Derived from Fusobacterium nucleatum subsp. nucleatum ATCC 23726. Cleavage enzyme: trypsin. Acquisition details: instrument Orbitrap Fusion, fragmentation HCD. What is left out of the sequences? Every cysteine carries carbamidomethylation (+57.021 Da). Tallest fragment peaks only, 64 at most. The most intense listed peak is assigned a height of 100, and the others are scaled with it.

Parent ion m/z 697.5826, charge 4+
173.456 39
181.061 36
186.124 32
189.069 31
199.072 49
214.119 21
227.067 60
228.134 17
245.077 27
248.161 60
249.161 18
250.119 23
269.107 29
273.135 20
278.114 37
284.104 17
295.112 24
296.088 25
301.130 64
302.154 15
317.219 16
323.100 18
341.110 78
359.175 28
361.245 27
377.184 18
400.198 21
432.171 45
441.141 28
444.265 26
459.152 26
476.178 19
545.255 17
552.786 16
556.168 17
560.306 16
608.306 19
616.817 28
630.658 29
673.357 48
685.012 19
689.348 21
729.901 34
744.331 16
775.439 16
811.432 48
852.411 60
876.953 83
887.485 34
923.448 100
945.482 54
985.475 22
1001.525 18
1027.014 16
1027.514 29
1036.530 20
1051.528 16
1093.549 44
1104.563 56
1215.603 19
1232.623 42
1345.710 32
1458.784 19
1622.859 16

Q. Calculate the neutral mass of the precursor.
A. Using (m/z − 1.00728) × 4, the mass is 2786.301 Da.

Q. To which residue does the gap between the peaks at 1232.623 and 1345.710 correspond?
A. The gap equals 113.087 and corresponds to leucine or isoleucine (L/I), which has a residue mass of 113.084.

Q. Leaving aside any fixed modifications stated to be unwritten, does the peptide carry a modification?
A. No reportable modification.

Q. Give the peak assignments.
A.
248.161	y2+ +TK
361.245	y3+ +L
1104.563	y9+
552.786	y9++
1232.623	y10+ +Q
616.817	y10++
1345.710	y11+ +I
673.357	y11++
1458.784	y12+ +I
729.901	y12++
811.432	y13++ +Y
876.953	y14++ +M
945.482	y15++ +H
630.658	y15+++
1027.014	y16++ +Y
685.012	y16+++
245.077	b2+ +ED
1215.603	y10-NH3+
608.306	y10-NH3++
227.067	b2-H2O+
341.110	b3-H2O+
186.124	NV-CO internal
214.119	NV internal
250.119	NY-CO internal
269.107	HM internal
273.135	YH-CO internal
278.114	NY internal
295.112	MY internal
301.130	YH internal
377.184	YNV internal
400.198	VYH internal
432.171	YHM internal
545.255	HMYI internal
1027.514	y16++ M+1

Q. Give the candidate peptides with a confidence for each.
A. EDNYNVYHMYIIQTENRNELTK
Chance of being right: 99%
Could also be: nothing close
Further peaks fit a co-eluting peptide: MGLGIAYENELGK, 2+, precursor 697.85. Ions: b2+ 189.069, b3+ 302.154, y3+ 317.219, b4+ 359.175, y5+ 560.306, y6+ 689.348, y7+ 852.411, y8+ 923.448, y9+ 1036.530, y10+ 1093.549